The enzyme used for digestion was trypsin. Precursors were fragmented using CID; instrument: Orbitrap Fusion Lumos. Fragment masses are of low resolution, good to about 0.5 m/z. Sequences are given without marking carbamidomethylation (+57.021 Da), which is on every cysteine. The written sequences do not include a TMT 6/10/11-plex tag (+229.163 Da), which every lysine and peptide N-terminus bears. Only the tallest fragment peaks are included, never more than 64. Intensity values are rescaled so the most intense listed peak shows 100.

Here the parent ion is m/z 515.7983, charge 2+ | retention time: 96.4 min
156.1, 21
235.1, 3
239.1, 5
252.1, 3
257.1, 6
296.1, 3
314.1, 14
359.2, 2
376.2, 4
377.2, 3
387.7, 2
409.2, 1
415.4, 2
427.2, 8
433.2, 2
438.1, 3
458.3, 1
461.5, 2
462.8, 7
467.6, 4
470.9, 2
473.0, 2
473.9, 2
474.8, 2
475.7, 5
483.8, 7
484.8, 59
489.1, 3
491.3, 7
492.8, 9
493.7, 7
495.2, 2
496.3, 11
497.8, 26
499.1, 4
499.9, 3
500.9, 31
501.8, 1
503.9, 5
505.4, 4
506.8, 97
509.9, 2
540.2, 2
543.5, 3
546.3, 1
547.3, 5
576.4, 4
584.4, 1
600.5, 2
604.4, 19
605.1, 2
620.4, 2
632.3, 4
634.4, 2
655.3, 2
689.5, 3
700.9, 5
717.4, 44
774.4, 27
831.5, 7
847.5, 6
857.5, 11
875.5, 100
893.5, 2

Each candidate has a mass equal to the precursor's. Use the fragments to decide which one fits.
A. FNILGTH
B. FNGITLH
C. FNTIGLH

FNILGTH, listed as A. Matching the b and y ions to the spectrum gives 11 for A, 5 for B and 5 for C.

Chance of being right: 99%
Peaks accounted for: y1 at 156.1; y2-H2O at 239.1; y2 at 257.1; y3-H2O at 296.1; y3 at 314.1; b1 at 377.2; y4-H2O at 409.2; y4 at 427.2; b2 at 491.3; parent-H2O++ at 506.8; y5 at 540.2; a3 at 576.4; b3 at 604.4; b4 at 717.4; b5 at 774.4; a6 at 847.5; b6-H2O at 857.5; b6 at 875.5